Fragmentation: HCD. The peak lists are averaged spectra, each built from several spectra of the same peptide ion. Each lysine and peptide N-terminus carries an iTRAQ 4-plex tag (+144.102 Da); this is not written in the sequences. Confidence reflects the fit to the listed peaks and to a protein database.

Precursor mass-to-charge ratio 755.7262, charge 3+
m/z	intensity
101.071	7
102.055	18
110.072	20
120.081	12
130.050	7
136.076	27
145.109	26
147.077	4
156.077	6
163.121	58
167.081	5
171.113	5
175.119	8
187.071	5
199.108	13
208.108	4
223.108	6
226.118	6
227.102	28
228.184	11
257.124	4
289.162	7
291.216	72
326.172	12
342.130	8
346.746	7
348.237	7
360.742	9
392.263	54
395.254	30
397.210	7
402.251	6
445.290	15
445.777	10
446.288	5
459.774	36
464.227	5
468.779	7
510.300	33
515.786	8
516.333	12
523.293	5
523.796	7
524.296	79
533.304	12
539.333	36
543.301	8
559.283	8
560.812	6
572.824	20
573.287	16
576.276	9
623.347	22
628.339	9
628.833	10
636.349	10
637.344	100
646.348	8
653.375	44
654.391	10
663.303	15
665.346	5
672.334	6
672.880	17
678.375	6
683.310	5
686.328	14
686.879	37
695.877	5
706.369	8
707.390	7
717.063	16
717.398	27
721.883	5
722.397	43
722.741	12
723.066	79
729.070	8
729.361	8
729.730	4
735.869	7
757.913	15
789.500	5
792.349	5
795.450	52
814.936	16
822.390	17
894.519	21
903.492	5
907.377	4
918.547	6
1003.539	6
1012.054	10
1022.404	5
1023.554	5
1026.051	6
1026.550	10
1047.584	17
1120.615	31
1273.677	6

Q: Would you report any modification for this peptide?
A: Yes, report phosphorylation on S4.

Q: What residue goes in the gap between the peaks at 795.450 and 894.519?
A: The difference is 99.069, which corresponds to valine (V), residue mass 99.068.

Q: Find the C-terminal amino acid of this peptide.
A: Lysine (K)

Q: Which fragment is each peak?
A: {"immonium E": 102.055, "immonium F": 120.081, "tag ion": 145.109, "internal VA": 171.113, "internal EP-CO": 199.108, "internal EP": 227.102, "internal AAN": 257.124, "y1": 291.216, "internal PEV": 326.172, "b3^2+": 360.742, "y2": 392.263, "b4-H3PO4^2+": 395.254, "internal PEVA": 397.210, "b5-H3PO4^2+": 459.774, "b6-H3PO4^2+": 524.296, "y3": 539.333, "y9^2+": 560.812, "b7-H3PO4^2+": 572.824, "b6^2+": 573.287, "y4-NH3": 636.349, "b8-H3PO4^2+": 637.344, "y4": 653.375, "b8^2+": 686.328, "b9-H3PO4^2+": 686.879, "y5-NH3": 707.390, "b10-H3PO4^2+": 722.397, "parent-H3PO4^3+": 723.066, "b9^2+": 735.869, "b11-H3PO4^2+": 757.913, "b4-H3PO4": 789.500, "y6": 795.450, "b12-H3PO4^2+": 814.936, "y7": 894.519, "b5-H3PO4": 918.547, "y8": 1023.554, "b6-H3PO4": 1047.584, "y9": 1120.615, "b8-H3PO4": 1273.677}

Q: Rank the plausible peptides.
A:
1. RKFS[+79.9663]EEPEVAANFTK | near certain

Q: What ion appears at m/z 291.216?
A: Assignment for m/z 291.216: y1, i.e. the last residue (K), charge 1+.